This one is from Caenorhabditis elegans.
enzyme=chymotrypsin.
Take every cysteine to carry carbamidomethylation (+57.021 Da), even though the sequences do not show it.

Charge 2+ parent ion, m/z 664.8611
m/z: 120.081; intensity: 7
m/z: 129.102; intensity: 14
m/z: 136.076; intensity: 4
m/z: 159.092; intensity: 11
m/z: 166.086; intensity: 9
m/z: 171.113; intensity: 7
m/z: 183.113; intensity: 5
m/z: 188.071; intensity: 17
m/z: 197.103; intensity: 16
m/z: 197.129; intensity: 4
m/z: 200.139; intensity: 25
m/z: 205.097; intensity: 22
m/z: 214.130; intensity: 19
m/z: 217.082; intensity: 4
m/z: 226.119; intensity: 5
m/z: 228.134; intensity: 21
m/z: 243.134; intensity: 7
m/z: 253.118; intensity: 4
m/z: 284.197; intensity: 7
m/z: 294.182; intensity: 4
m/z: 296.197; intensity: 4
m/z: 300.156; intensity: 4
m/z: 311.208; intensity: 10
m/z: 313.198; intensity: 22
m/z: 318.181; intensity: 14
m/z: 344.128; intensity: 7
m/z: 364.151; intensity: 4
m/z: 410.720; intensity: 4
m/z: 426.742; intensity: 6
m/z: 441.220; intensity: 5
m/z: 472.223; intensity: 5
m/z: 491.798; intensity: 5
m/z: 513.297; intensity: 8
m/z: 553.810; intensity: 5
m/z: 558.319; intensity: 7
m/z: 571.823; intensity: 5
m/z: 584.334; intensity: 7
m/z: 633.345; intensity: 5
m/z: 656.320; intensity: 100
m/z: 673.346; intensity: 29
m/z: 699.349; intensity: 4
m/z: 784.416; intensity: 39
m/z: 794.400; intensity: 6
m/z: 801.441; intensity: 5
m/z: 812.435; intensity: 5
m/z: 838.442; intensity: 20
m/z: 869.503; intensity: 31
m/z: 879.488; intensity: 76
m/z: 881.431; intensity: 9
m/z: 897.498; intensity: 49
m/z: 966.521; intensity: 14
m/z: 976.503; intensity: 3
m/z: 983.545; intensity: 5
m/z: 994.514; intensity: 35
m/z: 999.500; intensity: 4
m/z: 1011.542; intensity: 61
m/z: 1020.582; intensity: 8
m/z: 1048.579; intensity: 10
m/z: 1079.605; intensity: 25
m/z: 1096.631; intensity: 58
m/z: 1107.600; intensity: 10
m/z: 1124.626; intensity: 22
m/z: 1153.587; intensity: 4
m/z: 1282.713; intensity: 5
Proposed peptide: GRVPMDKLNLW (prob. 99%)
Theoretical neutral mass: 1327.7071 Da
Mass error: +0.4 ppm
Intensity explained: 68%
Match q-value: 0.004
Taxon: Caenorhabditis elegans
Neutral mass: 1327.708 Da
Peak labels:
m/z: 120.081; intensity: 7; label: unknown
m/z: 129.102; intensity: 14; label: unknown
m/z: 136.076; intensity: 4; label: unknown
m/z: 159.092; intensity: 11; label: imm(W)
m/z: 166.086; intensity: 9; label: unknown
m/z: 171.113; intensity: 7; label: unknown
m/z: 183.113; intensity: 5; label: unknown
m/z: 188.071; intensity: 17; label: unknown
m/z: 197.103; intensity: 16; label: b2-NH3
m/z: 197.129; intensity: 4; label: internal VP
m/z: 200.139; intensity: 25; label: internal LN-CO
m/z: 205.097; intensity: 22; label: y1
m/z: 214.130; intensity: 19; label: b2
m/z: 217.082; intensity: 4; label: unknown
m/z: 226.119; intensity: 5; label: unknown
m/z: 228.134; intensity: 21; label: internal LN
m/z: 243.134; intensity: 7; label: unknown
m/z: 253.118; intensity: 4; label: unknown
m/z: 284.197; intensity: 7; label: unknown
m/z: 294.182; intensity: 4; label: unknown
m/z: 296.197; intensity: 4; label: unknown
m/z: 300.156; intensity: 4; label: unknown
m/z: 311.208; intensity: 10; label: unknown
m/z: 313.198; intensity: 22; label: b3
m/z: 318.181; intensity: 14; label: y2
m/z: 344.128; intensity: 7; label: internal PMD
m/z: 364.151; intensity: 4; label: unknown
m/z: 410.720; intensity: 4; label: unknown
m/z: 426.742; intensity: 6; label: unknown
m/z: 441.220; intensity: 5; label: unknown
m/z: 472.223; intensity: 5; label: internal PMDK
m/z: 491.798; intensity: 5; label: unknown
m/z: 513.297; intensity: 8; label: unknown
m/z: 553.810; intensity: 5; label: b10-H2O(2+)
m/z: 558.319; intensity: 7; label: unknown
m/z: 571.823; intensity: 5; label: unknown
m/z: 584.334; intensity: 7; label: unknown
m/z: 633.345; intensity: 5; label: unknown
m/z: 656.320; intensity: 100; label: b6
m/z: 673.346; intensity: 29; label: unknown
m/z: 699.349; intensity: 4; label: internal PMDKLN
m/z: 784.416; intensity: 39; label: b7
m/z: 794.400; intensity: 6; label: unknown
m/z: 801.441; intensity: 5; label: unknown
m/z: 812.435; intensity: 5; label: unknown
m/z: 838.442; intensity: 20; label: unknown
m/z: 869.503; intensity: 31; label: a8
m/z: 879.488; intensity: 76; label: b8-H2O
m/z: 881.431; intensity: 9; label: unknown
m/z: 897.498; intensity: 49; label: b8
m/z: 966.521; intensity: 14; label: unknown
m/z: 976.503; intensity: 3; label: unknown
m/z: 983.545; intensity: 5; label: a9
m/z: 994.514; intensity: 35; label: b9-NH3
m/z: 999.500; intensity: 4; label: y8-NH3
m/z: 1011.542; intensity: 61; label: b9
m/z: 1020.582; intensity: 8; label: unknown
m/z: 1048.579; intensity: 10; label: unknown
m/z: 1079.605; intensity: 25; label: unknown
m/z: 1096.631; intensity: 58; label: a10
m/z: 1107.600; intensity: 10; label: b10-NH3
m/z: 1124.626; intensity: 22; label: b10
m/z: 1153.587; intensity: 4; label: unknown
m/z: 1282.713; intensity: 5; label: unknown